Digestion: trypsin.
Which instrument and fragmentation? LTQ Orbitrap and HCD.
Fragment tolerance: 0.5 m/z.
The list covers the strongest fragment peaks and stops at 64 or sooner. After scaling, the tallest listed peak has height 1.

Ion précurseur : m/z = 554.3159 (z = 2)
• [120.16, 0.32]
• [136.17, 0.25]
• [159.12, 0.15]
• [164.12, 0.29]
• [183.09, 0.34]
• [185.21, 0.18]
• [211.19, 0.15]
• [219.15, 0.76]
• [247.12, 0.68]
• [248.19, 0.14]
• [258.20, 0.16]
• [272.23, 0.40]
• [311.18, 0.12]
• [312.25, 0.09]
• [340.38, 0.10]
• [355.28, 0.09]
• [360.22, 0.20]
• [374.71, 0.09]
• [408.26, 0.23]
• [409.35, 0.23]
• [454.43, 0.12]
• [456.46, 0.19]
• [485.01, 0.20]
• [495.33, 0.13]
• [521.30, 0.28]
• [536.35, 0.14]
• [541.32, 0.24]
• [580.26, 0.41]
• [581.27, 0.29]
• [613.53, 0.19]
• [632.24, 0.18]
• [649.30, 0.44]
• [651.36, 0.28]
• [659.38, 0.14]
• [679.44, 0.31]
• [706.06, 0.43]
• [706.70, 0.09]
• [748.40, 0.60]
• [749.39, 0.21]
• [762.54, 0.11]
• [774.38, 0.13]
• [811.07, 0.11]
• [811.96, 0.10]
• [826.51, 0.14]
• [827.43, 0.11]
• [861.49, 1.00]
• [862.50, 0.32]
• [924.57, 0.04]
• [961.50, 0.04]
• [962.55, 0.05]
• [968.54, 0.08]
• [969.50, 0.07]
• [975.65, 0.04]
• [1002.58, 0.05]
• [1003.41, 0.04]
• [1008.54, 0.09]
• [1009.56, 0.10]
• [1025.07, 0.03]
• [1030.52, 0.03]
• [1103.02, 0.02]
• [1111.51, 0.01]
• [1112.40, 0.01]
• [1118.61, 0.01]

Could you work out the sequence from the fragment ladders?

For the precursor at m/z 554.3159 in charge state 2+, the neutral mass is 1106.617 Da.

y-ion ladder, read starting at the C-terminus, from H2O plus a proton (19.018):
y2 248.19: +229.17 = a gap that may be D + N, or K/Q + T (this step gives no order)
y3 408.26: +160.07 = C(+57.02)
y4 521.30: +113.04 = L/I
y5 649.30: +128.00 = K/Q
y6 748.40: +99.10 = V
y7 861.49: +113.09 = L/I
y8 1008.54: +147.05 = F
Gap between the last y ion and the whole peptide (MH+): 99.08 = V

b ions: N-terminus first, starting mass one proton (1.007):
b2 247.12: +246.11 = a gap that may be D + M, or F + V, or M(+15.99) + V (this step gives no order)
b3 360.22: +113.10 = L/I
b? 961.50: +601.28 = an unread stretch
Delta (MH+ - H2O - last b): 128.11 = K/Q

Across the two ladders, b 961.50 to the complement of y 248.19: 101.06 = T

Matched peptide: VFLVQIC[Carbamidomethyl]TK. Calculated mass: 1106.616 Da. The masses do not tell L from I or K from Q, so that choice is not read from the ladders.

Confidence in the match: firm
Assigned peaks: y7 (861.49), a2 (219.15), b2 (247.12), y6 (748.40), y5 (649.30), y7+i (862.50), immonium F (120.16), y4 (521.30), y3 (408.26), y6+i (749.39), b3 (360.22), y2 (248.19), y6^2 (374.71), y8 (1008.54), b8 (961.50)